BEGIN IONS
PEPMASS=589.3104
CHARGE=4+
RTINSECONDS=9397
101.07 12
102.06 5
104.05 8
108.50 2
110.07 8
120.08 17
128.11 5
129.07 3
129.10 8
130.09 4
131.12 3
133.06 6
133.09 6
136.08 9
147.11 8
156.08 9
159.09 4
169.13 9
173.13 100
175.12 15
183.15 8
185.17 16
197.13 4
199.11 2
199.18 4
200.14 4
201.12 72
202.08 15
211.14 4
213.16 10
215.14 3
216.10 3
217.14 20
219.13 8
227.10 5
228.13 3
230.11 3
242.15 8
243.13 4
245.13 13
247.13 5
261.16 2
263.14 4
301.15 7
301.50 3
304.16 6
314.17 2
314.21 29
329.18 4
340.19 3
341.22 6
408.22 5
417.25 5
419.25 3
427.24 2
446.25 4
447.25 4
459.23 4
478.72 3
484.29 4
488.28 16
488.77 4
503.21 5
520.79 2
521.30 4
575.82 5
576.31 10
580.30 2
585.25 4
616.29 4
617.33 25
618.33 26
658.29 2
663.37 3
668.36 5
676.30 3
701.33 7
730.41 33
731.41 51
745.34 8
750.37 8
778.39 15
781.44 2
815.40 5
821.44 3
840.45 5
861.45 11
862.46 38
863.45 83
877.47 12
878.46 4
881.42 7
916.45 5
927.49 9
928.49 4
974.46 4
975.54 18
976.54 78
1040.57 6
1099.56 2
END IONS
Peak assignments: 147.11 y1, 484.29 y4, 840.45 y7, 927.49 y8, 1040.57 y9, 520.79 y9²⁺, 503.21 b4, 616.29 b5, 745.34 b6, 974.46 b8, 129.10 y1-H2O, 130.09 y1-NH3, 575.82 y10-H2O²⁺, 576.31 y10-NH3²⁺, 861.45 y15-NH3²⁺, 478.72 b8-H2O²⁺, 101.07 immonium Q, 102.06 immonium E, 110.07 immonium H
Top candidate: SDK(cam)DLETQVIQLSEQVHSLK
Est. probability: 30%
Competing matches: (cam)-SDKDLETQVIQLSEQVHSLK (confidence 5%)
The site of the modification is ambiguous.
Precursor neutral mass: 2353.212 Da

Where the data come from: Conditions of this sample: organism: Gallus gallus; fraction: high-pH fraction 7. The proteins were cleaved with trypsin. These are HCD spectra acquired on Q Exactive.